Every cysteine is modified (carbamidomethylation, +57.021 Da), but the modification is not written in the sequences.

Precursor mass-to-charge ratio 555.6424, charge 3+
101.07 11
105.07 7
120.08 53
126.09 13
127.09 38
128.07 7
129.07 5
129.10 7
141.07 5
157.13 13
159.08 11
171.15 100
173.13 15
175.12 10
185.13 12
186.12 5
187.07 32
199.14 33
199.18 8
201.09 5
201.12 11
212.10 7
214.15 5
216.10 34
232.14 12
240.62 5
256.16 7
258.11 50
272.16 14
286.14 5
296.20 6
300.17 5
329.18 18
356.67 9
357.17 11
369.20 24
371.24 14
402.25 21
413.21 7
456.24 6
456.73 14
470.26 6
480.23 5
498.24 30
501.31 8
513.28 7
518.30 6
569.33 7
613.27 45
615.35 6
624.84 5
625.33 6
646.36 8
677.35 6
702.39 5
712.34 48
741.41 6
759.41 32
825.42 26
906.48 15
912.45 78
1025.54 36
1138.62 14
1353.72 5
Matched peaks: F immonium at 120.08, y8+ at 759.41, y4+ at 402.25, y9+ at 906.48, b2+ at 272.16, K(ac)-NH3 immonium at 126.09, Q immonium at 101.07, y1+ at 175.12, y5+ at 501.31, b5+ at 646.36, b2-NH3++ at 128.07, y6+ at 615.35, b4+ at 518.30, y7+ at 702.39
Peptide call: TK(ac)VFQIFGSNVGGIR (0.99)
Chemical formula: C76H121N21O21
Intensity explained: 19%
Bond coverage: 10 of 14
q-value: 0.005
Protein match: BldKB, putative ABC transport system lipoprotein (bldKB, Q93IU2)
Location: 569-583
Organism: Streptomyces coelicolor
Observed mass: 1663.905 Da
Specificity: one end was not made by the enzyme
Order not fixed by the main ion series: T1-K2, V3-F4, G12-I14

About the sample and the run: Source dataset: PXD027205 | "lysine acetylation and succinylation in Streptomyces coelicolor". Species sampled: Streptomyces coelicolor. Recorded for this sample: strain: M145; material: mycelium cells; medium: TSB with 50 mM glucose; time: log phase, 2 days. Digested with trypsin. Fragmentation: HCD; instrument: Q Exactive HF-X.